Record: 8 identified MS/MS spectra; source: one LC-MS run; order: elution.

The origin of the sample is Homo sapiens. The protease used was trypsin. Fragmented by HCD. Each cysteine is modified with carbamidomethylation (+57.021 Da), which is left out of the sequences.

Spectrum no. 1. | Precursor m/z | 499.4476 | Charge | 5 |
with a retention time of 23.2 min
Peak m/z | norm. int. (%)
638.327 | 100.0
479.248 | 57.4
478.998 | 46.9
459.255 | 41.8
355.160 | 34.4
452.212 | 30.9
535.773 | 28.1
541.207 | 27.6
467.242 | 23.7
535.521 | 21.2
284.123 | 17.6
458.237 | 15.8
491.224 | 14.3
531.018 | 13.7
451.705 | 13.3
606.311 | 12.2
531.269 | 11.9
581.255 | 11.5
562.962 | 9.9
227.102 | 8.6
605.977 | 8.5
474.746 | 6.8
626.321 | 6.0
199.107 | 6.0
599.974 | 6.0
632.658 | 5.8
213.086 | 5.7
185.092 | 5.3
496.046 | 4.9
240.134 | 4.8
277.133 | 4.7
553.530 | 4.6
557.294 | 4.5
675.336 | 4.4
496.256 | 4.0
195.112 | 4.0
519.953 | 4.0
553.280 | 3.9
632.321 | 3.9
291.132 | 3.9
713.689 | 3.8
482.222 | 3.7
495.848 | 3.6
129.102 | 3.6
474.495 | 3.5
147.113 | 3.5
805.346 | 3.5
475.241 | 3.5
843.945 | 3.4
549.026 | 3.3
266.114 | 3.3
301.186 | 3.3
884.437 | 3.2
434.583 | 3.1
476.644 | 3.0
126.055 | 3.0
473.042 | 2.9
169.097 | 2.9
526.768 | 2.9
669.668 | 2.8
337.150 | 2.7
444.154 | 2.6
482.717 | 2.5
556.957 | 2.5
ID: DPAAPEPEEQEERKPSATQQKK, 0.90
Protein match: Ubiquitin-conjugating enzyme E2 E3 (UBE2E3, Q969T4)
Annotation: 147.11 (y1 +K), 519.95 (y13+++), 843.95 (y14++ +E), 562.96 (y14+++), 605.98 (y15+++ +E), 638.33 (y16+++ +P), 713.69 (y18+++ +PE), 213.09 (b2 +DP), 284.12 (b3 +A), 355.16 (b4 +A), 452.21 (b5 +P), 581.26 (b6 +E), 129.10 (y1-H2O), 266.11 (b3-H2O), 337.15 (b4-H2O), 185.09 (a2), 495.85 (precursor-H2O^5), 496.05 (precursor-NH3^5), 240.13 (internal PAA), 606.31 (y15+++ 13C)

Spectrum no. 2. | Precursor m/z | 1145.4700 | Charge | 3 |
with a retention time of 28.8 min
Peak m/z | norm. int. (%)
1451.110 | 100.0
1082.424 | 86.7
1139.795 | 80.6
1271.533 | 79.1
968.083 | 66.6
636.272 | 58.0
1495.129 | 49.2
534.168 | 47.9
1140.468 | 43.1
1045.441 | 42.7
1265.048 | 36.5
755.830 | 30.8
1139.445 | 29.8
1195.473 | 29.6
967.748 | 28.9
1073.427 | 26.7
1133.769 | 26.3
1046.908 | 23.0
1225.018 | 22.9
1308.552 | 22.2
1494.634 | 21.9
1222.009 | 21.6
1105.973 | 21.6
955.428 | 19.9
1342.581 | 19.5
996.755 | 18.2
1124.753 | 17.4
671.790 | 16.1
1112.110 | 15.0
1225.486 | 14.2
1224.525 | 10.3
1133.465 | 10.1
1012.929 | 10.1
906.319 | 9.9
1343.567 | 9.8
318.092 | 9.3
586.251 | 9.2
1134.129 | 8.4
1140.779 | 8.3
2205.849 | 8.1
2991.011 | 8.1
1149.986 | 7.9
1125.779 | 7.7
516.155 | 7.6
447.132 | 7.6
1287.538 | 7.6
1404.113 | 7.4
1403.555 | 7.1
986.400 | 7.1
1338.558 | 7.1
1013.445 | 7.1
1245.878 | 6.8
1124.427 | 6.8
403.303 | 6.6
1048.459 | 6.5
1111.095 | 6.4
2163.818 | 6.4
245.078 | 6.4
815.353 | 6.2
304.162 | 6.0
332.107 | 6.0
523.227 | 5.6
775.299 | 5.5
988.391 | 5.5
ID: SDDESPSTSSGSSDADQRDPAAPEPEEQ(deam)EERK, 0.90
Protein match: Ubiquitin-conjugating enzyme E2 E3 (UBE2E3, Q969T4)
Annotation: 1342.58 (y11), 955.43 (y16++), 1048.46 (y18++ +AD), 1105.97 (y19++ +D), 1265.05 (y23++), 1451.11 (y27++), 1494.63 (y28++ +S), 318.09 (b3 +SDD), 447.13 (b4 +E), 534.17 (b5 +S), 906.32 (b9), 1046.91 (b21++), 2163.82 (b22 +A), 1082.42 (b22++), 1195.47 (b24++ +PE), 1308.55 (b26++ +PE), 516.16 (b5-H2O), 1073.43 (b22-H2O++), 1139.80 (precursor-NH3+++), 332.11 (internal DES), 1495.13 (y28++ 13C)

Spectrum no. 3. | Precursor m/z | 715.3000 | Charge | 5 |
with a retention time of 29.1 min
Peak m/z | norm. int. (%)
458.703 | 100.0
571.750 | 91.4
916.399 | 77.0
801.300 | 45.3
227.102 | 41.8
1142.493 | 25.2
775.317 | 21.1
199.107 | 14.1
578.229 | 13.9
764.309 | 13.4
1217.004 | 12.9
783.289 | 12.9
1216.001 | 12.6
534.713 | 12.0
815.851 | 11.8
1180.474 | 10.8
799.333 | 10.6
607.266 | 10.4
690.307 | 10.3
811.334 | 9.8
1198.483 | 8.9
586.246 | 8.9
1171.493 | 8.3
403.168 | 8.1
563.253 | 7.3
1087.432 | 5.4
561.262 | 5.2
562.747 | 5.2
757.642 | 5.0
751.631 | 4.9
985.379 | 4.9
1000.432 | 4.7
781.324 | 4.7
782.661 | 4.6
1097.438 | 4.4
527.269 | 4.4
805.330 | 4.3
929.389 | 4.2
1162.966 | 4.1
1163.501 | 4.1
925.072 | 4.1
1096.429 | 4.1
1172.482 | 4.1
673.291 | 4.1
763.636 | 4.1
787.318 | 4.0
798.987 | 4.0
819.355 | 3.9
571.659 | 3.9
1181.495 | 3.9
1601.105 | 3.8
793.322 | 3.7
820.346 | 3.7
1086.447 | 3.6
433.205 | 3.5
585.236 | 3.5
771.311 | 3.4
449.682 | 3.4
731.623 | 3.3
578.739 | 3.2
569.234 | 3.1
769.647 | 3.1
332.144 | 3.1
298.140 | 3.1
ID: (pyro)-QRSDDESPSTSSGSSDADQRDPAAPEPEEQEER, 0.90
Protein match: Ubiquitin-conjugating enzyme E2 E3 (UBE2E3, Q969T4)
Annotation: 433.21 (y3 +EER), 561.26 (y4 +Q), 690.31 (y5 +E), 819.36 (y6 +E), 916.40 (y7 +P), 458.70 (y7++), 1142.49 (y9 +PE), 571.75 (y9++), 607.27 (y10++ +A), 585.24 (b5), 801.30 (b7 +ES), 449.68 (b8++ +P), 985.38 (b9 +S), 1086.45 (b10 +T), 1096.43 (b21++), 763.64 (b22+++ +P), 1180.47 (b23++ +A), 787.32 (b23+++), 1216.00 (b24++ +A), 673.29 (y5-NH3), 562.75 (y9-H2O++), 783.29 (b7-H2O), 534.71 (b10-H2O++), 578.23 (b11-H2O++), 1087.43 (b21-H2O++), 1171.49 (b23-H2O++), 199.11 (internal PE-CO), 227.10 (internal PE), 298.14 (internal APE)

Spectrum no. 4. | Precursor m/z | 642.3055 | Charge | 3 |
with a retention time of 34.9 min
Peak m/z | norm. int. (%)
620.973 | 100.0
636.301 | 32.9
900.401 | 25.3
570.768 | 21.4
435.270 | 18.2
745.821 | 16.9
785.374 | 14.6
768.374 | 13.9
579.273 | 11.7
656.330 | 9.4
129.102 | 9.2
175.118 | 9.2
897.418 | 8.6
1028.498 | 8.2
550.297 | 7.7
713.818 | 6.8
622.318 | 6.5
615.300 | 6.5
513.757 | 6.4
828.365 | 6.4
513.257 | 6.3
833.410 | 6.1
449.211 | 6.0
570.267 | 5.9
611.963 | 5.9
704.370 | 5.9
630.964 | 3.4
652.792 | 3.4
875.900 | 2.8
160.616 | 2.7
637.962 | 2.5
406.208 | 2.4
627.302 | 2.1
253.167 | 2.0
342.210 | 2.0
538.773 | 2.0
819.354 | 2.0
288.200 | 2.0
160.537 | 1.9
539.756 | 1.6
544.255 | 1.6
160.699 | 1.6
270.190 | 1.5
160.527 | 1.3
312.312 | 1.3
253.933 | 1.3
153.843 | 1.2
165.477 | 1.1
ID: LREQEEDKEM(ox)ADFLR, 0.99
Protein match: bMERB domain-containing protein 1 (BMERB1, Q96MC5)
Annotation: 175.12 (y1 +R), 288.20 (y2 +L), 435.27 (y3 +F), 550.30 (y4 +D), 768.37 (y6 +M(ox)A), 897.42 (y7 +E), 449.21 (y7++), 513.26 (y8++ +K), 570.77 (y9++ +D), 828.37 (y13++), 270.19 (b2 +LR), 656.33 (b5 +EQE), 785.37 (b6 +E), 900.40 (b7 +D), 1028.50 (b8 +K), 579.27 (b9++ +E), 652.79 (b10++ +M(ox)), 745.82 (b12++ +AD), 819.35 (b13++ +F), 875.90 (b14++ +L), 704.37 (y6-CH4SO), 833.41 (y7-CH4SO), 538.77 (y9-CH4SO++), 253.17 (b2-NH3), 570.27 (b9-H2O++), 620.97 (precursor-CH4SO+++), 636.30 (precursor-H2O+++), 513.76 (y8++ 13C)

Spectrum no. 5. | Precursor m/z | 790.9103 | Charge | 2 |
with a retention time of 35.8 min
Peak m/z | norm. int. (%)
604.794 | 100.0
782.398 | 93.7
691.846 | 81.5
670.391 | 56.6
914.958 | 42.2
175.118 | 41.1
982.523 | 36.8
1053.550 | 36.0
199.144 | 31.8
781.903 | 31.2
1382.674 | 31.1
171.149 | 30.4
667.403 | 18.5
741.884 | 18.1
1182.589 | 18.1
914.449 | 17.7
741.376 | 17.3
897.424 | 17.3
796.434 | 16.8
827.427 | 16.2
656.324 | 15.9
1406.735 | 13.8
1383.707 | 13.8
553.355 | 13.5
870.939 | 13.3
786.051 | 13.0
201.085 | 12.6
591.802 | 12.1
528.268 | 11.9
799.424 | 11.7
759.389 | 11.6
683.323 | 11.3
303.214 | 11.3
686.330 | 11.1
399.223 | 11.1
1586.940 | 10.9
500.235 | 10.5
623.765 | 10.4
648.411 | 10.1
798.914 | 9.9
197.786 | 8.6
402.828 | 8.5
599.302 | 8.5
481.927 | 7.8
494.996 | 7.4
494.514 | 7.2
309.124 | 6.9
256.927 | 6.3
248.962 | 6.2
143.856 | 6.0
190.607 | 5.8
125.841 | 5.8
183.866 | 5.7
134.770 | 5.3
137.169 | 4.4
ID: VVAEEAWENHLKR, 0.99
Protein match: Ubiquitin carboxyl-terminal hydrolase 15 (USP15, Q9Y4E8)
Annotation: 175.12 (y1 +R), 303.21 (y2 +K), 553.36 (y4 +HL), 667.40 (y5 +N), 796.43 (y6 +E), 982.52 (y7 +W), 1053.55 (y8 +A), 1182.59 (y9 +E), 591.80 (y9++), 656.32 (y10++ +E), 1382.67 (y11 +A), 691.85 (y11++), 741.38 (y12++ +V), 199.14 (b2 +VV), 399.22 (b4 +AE), 528.27 (b5 +E), 599.30 (b6 +A), 683.32 (y11-NH3++), 171.15 (a2), 781.90 (precursor-H2O++), 782.40 (precursor-NH3++), 201.09 (internal AE), 741.88 (y12++ 13C)

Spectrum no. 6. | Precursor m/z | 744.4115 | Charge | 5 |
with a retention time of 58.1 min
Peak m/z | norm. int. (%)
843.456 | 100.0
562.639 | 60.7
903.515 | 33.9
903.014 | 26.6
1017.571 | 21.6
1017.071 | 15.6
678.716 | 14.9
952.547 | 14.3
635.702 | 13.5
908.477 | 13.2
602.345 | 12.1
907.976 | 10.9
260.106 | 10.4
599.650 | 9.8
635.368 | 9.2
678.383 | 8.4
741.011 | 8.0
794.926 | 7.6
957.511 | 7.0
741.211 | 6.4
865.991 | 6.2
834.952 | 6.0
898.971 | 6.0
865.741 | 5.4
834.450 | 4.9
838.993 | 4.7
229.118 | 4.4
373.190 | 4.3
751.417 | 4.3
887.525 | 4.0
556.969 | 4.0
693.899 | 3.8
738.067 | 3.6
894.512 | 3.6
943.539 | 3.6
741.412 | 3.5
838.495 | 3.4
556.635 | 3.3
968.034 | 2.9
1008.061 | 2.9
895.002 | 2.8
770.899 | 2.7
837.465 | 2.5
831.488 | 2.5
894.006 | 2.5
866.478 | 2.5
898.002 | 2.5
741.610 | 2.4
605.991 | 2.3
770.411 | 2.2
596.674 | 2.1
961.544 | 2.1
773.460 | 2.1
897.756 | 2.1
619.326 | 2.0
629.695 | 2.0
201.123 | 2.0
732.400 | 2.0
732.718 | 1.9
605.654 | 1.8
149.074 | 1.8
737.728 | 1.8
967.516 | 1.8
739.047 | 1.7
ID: MQIFVKTLTGKTITLEVEPSDTIENVKAKIQDK, 0.90
Annotation: 693.90 (y12++), 751.42 (y13++ +D), 794.93 (y14++ +S), 843.46 (y15++ +P), 562.64 (y15+++), 907.98 (y16++ +E), 605.65 (y16+++), 957.51 (y17++ +V), 260.11 (b2 +MQ), 373.19 (b3 +I), 619.33 (b5 +FV), 961.54 (b8 +KTL), 838.50 (b15++), 903.01 (b16++ +E), 602.35 (b16+++), 952.55 (b17++ +V), 635.37 (b17+++), 1017.07 (b18++ +E), 678.38 (b18+++), 834.45 (y15-H2O++), 898.97 (y16-H2O++), 943.54 (b8-H2O), 894.01 (b16-H2O++), 1008.06 (b18-H2O++), 741.01 (precursor-NH3^5), 201.12 (internal EV-CO), 229.12 (internal EV), 605.99 (y16+++ 13C), 635.70 (b17+++ 13C), 678.72 (b18+++ 13C), 741.21 (precursor-NH3^5 13C), 741.41 (precursor-NH3^5 13C2), 741.61 (precursor-NH3^5 13C3), 834.95 (y15-H2O++ 13C), 838.99 (b15++ 13C), 894.51 (b16-H2O++ 13C), 903.52 (b16++ 13C), 908.48 (y16++ 13C), 1017.57 (b18++ 13C)

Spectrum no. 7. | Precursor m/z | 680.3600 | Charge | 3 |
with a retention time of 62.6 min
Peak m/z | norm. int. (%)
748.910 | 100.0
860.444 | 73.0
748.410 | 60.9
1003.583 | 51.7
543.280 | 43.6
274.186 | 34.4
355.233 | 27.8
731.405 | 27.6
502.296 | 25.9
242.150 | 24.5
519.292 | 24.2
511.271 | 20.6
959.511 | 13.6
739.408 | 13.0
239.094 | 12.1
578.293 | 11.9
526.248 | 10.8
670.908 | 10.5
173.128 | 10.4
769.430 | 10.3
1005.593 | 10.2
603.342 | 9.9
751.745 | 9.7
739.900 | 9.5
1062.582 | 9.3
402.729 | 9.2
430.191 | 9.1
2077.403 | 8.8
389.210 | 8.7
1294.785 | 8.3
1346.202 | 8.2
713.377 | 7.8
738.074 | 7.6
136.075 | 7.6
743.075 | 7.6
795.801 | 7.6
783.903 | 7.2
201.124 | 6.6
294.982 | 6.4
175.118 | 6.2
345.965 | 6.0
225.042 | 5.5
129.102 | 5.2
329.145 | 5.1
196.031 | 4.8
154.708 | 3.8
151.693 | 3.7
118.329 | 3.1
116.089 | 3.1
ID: TVDNIPPLAASVEQTLDVR picked at isotope +1, 0.90
Protein match: E3 ubiquitin-protein ligase Topors (TOPORS, Q9NS56)
Annotation: 175.12 (y1 +R), 274.19 (y2 +V), 389.21 (y3 +D), 502.30 (y4 +L), 603.34 (y5 +T), 731.41 (y6 +Q), 860.44 (y7 +E), 959.51 (y8 +V), 748.41 (y14++), 201.12 (b2 +TV), 430.19 (b4 +DN), 543.28 (b5 +I), 739.41 (y14-H2O++), 739.90 (y14-NH3++), 526.25 (b5-NH3), 173.13 (a2), 329.15 (internal VDN), 748.91 (y14++ 13C)

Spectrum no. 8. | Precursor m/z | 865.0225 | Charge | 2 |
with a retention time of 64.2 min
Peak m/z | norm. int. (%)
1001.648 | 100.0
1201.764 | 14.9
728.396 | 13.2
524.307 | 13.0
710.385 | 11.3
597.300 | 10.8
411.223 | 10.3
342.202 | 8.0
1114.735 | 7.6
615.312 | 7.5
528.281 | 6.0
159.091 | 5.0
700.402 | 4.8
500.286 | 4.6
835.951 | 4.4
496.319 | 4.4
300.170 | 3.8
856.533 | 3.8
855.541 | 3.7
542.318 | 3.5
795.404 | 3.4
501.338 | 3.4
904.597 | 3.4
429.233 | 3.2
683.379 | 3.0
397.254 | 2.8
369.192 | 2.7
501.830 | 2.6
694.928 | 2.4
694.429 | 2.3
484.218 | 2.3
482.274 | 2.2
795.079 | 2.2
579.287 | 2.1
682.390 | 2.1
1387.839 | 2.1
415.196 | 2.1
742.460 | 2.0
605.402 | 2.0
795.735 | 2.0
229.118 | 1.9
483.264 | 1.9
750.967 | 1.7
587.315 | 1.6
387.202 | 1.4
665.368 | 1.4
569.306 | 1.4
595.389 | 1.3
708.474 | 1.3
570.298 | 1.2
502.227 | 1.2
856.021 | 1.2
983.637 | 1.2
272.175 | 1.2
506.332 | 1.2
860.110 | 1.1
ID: LDLWSLPPVLVVHLK, 0.99
Protein match: Ubiquitin carboxyl-terminal hydrolase 15 (USP15, Q9Y4E8)
Annotation: 397.25 (y3 +HLK), 496.32 (y4 +V), 595.39 (y5 +V), 708.47 (y6 +L), 904.60 (y8 +PV), 1001.65 (y9 +P), 1114.74 (y10 +L), 1201.76 (y11 +S), 1387.84 (y12 +W), 694.43 (y12++), 750.97 (y13++ +L), 229.12 (b2 +LD), 342.20 (b3 +L), 528.28 (b4 +W), 615.31 (b5 +S), 728.40 (b6 +L), 742.46 (y13-NH3++), 597.30 (b5-H2O), 710.39 (b6-H2O), 500.29 (a4), 587.32 (a5), 700.40 (a6), 856.02 (precursor-H2O++), 272.18 (internal LW-CO), 300.17 (internal LW), 369.19 (internal LWS-H2O), 387.20 (internal LWS), 415.20 (internal DLW), 502.23 (internal DLWS), 506.33 (internal PPVLV), 605.40 (internal PPVLVV), 159.09 (immonium W), 694.93 (y12++ 13C)